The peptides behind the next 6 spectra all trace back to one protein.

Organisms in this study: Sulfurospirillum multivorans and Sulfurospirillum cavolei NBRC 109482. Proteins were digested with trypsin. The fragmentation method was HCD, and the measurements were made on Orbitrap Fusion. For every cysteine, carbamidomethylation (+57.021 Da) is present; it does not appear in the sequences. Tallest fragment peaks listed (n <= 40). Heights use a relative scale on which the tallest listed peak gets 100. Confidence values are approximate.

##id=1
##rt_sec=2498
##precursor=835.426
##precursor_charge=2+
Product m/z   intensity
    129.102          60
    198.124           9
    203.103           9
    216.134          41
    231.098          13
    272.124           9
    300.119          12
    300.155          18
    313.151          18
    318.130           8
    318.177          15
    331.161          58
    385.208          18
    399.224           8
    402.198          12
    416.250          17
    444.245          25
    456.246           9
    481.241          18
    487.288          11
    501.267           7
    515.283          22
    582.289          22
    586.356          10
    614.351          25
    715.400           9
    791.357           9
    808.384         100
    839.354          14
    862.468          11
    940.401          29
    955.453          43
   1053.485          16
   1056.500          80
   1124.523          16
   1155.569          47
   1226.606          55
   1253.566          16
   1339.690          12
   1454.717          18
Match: SKDIAVTFPETYGNK, 0.99
What each peak is: {"y1-H2O": 129.102, "b2-H2O": 198.124, "b2": 216.134, "internal DIA": 300.155, "b3-H2O": 313.151, "y3": 318.177, "b3": 331.161, "internal DIAV": 399.224, "a4": 416.250, "b4": 444.245, "y4": 481.241, "a5": 487.288, "b5": 515.283, "y5": 582.289, "a6": 586.356, "b6": 614.351, "b7": 715.400, "y7-NH3": 791.357, "y7": 808.384, "b8": 862.468, "y8": 955.453, "y9": 1056.500, "y10": 1155.569, "y11": 1226.606, "y12": 1339.690, "y13": 1454.717}
Likely interfering peptide: TESVEALTYEEQRD/2 at m/z 835.38, with b2 231.098, b3 318.130, y6 839.354, y7 940.401, y8 1053.485, y9 1124.523, y10 1253.566

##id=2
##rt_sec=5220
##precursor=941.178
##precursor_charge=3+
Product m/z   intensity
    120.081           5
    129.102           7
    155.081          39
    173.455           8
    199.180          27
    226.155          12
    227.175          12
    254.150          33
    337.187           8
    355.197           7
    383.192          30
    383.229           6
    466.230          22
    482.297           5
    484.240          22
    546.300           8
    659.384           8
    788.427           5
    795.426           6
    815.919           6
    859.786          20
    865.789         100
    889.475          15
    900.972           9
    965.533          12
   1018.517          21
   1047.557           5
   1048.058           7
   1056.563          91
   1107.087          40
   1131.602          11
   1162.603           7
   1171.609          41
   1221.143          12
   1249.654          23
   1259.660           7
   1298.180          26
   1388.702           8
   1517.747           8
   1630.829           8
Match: LLPGVETPTLAVLEEQIETEIRNEK, 0.99
What each peak is: {"y1-H2O": 129.102, "internal PG": 155.081, "a2": 199.180, "b2": 227.175, "internal PGV": 254.150, "internal PGVE": 383.192, "internal PTLA": 383.229, "internal PTLAV": 482.297, "internal PGVET": 484.240, "y4": 546.300, "y5": 659.384, "y6": 788.427, "y13²⁺": 815.919, "y23³⁺": 865.789, "y7": 889.475, "y15²⁺": 900.972, "y8": 1018.517, "y18-H2O²⁺": 1047.557, "y18-NH3²⁺": 1048.058, "y18²⁺": 1056.563, "y19²⁺": 1107.087, "y9": 1131.602, "y20-H2O²⁺": 1162.603, "y20²⁺": 1171.609, "y21²⁺": 1221.143, "y22²⁺": 1249.654, "y10": 1259.660, "y23²⁺": 1298.180, "y11": 1388.702, "y12": 1517.747, "y13": 1630.829}

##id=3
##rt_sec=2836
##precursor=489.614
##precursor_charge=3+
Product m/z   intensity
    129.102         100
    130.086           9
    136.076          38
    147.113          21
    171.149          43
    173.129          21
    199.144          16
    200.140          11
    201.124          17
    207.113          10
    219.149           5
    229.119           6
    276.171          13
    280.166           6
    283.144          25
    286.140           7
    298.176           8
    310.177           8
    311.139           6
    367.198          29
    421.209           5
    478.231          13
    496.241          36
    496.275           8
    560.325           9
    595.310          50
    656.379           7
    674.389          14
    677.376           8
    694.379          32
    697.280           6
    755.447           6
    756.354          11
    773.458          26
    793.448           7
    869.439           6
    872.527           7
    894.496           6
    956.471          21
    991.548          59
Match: LSFKPTVVVEGYK, 0.99
What each peak is: {"y1-H2O": 129.102, "y1-NH3": 130.086, "immonium Y": 136.076, "y1": 147.113, "internal VV-CO": 171.149, "a2": 173.129, "internal VV": 199.144, "b2": 201.124, "internal VE": 229.119, "internal FK": 276.171, "internal PTV-H2O": 280.166, "internal VEG": 286.140, "internal PTV": 298.176, "y2": 310.177, "y3": 367.198, "y4-H2O": 478.231, "y4": 496.241, "y9²⁺": 496.275, "y10²⁺": 560.325, "y5": 595.310, "b6-H2O": 656.379, "b6": 674.389, "y12²⁺": 677.376, "y6": 694.379, "b7-H2O": 755.447, "b7": 773.458, "y7": 793.448, "b8": 872.527, "y8": 894.496, "y9": 991.548}

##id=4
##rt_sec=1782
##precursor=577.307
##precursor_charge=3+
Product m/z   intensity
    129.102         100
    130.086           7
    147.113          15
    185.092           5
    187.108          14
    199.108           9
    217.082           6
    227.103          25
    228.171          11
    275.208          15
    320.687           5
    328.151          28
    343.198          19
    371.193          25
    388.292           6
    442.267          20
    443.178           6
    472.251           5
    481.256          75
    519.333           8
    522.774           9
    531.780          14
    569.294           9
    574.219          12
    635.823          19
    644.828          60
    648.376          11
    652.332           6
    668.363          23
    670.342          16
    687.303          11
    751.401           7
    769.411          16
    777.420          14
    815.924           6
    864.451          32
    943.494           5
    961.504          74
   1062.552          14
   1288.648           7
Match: VKDVPETPSEEMIKK, 0.99
What each peak is: {"y1-H2O": 129.102, "y1-NH3": 130.086, "y1": 147.113, "internal PS": 185.092, "internal TP": 199.108, "internal SE": 217.082, "internal PE": 227.103, "b2": 228.171, "y2": 275.208, "internal PET": 328.151, "b3": 343.198, "y3": 388.292, "b4": 442.267, "internal PSEE": 443.178, "y8-H2O²⁺": 472.251, "y8²⁺": 481.256, "y4": 519.333, "y9-H2O²⁺": 522.774, "y9²⁺": 531.780, "internal PSEEM": 574.219, "y11-H2O²⁺": 635.823, "y11²⁺": 644.828, "y5": 648.376, "b6": 668.363, "internal PSEEMI": 687.303, "b7-H2O": 751.401, "b7": 769.411, "y6": 777.420, "y14²⁺": 815.924, "y7": 864.451, "y8-H2O": 943.494, "y8": 961.504, "y9": 1062.552, "y11": 1288.648}

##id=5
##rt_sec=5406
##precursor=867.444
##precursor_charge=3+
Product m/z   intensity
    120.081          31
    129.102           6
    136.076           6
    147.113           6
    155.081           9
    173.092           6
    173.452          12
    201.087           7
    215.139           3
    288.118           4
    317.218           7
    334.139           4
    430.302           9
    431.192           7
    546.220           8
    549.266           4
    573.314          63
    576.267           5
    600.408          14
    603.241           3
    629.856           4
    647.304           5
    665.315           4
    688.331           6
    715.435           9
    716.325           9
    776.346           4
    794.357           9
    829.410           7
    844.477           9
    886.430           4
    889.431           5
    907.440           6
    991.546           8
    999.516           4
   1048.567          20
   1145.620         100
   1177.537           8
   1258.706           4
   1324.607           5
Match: AESYTLEIGSGSFIPGFEDGIIGLK, 0.99
What each peak is: {"immonium F": 120.081, "y1-H2O": 129.102, "immonium Y": 136.076, "y1": 147.113, "internal PG": 155.081, "a2": 173.092, "b2": 201.087, "internal TL": 215.139, "b3": 288.118, "y3": 317.218, "internal GFE": 334.139, "y4": 430.302, "internal PGFE": 431.192, "internal PGFED": 546.220, "y11²⁺": 573.314, "y6": 600.408, "internal PGFEDG": 603.241, "y12²⁺": 629.856, "b6-H2O": 647.304, "b6": 665.315, "y7": 715.435, "b7-H2O": 776.346, "b7": 794.357, "y8": 844.477, "b8-H2O": 889.431, "b8": 907.440, "y9": 991.546, "y10": 1048.567, "y11": 1145.620, "b12-H2O": 1177.537, "y12": 1258.706, "b13-H2O": 1324.607}

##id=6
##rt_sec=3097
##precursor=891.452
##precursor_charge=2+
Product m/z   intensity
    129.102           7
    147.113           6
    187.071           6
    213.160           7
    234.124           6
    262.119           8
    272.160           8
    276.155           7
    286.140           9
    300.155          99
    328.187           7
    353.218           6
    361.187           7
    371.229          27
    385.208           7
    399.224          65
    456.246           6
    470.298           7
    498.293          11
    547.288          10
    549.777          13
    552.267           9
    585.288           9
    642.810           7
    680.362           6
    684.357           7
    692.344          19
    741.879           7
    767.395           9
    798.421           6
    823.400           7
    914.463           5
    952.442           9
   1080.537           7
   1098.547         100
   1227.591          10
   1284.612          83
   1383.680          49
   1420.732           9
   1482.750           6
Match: ADLVVGEPSFSKFEEK, 0.99
What each peak is: {"y1-H2O": 129.102, "y1": 147.113, "b2": 187.071, "internal LV": 213.160, "a3": 272.160, "y2": 276.155, "internal VGE": 286.140, "b3": 300.155, "internal DLV": 328.187, "a4": 371.229, "internal VVGE": 385.208, "b4": 399.224, "a5": 470.298, "b5": 498.293, "internal PSFSK": 547.288, "y9²⁺": 549.777, "y4": 552.267, "y11²⁺": 642.810, "y5": 680.362, "b7": 684.357, "y12²⁺": 692.344, "y13²⁺": 741.879, "y6": 767.395, "y14²⁺": 798.421, "y7": 914.463, "y9-H2O": 1080.537, "y9": 1098.547, "y10": 1227.591, "y11": 1284.612, "y12": 1383.680, "y13": 1482.750}

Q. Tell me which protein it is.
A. Trigger factor (tig, A0AA86APX4, Sulfurospirillum multivorans).

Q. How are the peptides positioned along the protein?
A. ADLVVGEPSFSKFEEK (86-101), LSFKPTVVVEGYK (111-123), AESYTLEIGSGSFIPGFEDGIIGLK (186-210), SKDIAVTFPETYGNK (215-229), VKDVPETPSEEMIKK (247-261), LLPGVETPTLAVLEEQIETEIRNEK (262-286).

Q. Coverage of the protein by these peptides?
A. Sequence coverage: 109/432 residues, 25%.